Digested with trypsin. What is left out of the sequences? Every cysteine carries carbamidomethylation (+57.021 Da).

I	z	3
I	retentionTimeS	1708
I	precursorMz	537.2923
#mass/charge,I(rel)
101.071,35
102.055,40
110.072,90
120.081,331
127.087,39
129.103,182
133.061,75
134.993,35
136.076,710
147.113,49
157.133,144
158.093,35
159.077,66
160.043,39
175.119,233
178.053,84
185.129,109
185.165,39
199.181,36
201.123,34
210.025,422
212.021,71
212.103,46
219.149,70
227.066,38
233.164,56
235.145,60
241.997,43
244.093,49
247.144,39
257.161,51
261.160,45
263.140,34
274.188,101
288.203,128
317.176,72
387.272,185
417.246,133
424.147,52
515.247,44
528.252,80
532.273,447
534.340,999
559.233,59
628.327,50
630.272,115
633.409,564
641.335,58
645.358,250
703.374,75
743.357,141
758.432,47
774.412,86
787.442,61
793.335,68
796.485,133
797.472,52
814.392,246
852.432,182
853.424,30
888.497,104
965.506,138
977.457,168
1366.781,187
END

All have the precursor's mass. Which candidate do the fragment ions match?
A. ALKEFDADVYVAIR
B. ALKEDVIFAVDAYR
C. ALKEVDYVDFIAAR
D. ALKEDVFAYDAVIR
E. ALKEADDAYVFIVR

It is E, ALKEADDAYVFIVR. Match counts for b and y ions: 3 for A, 2 for B, 2 for C, 4 for D and 10 for E.

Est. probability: 0.99
Assignments:
175.119 → y1
274.188 → y2
387.272 → y3
534.340 → y4
633.409 → y5
185.129 → b2
628.327 → b6
743.357 → b7
814.392 → b8
977.457 → b9
158.093 → y1-NH3
257.161 → y2-NH3
965.506 → y8-NH3
157.133 → a2
219.149 → internal VF-CO
233.164 → internal FI-CO
235.145 → internal YV-CO
247.144 → internal VF
261.160 → internal FI
263.140 → internal YV
102.055 → imm E
120.081 → imm F
136.076 → imm Y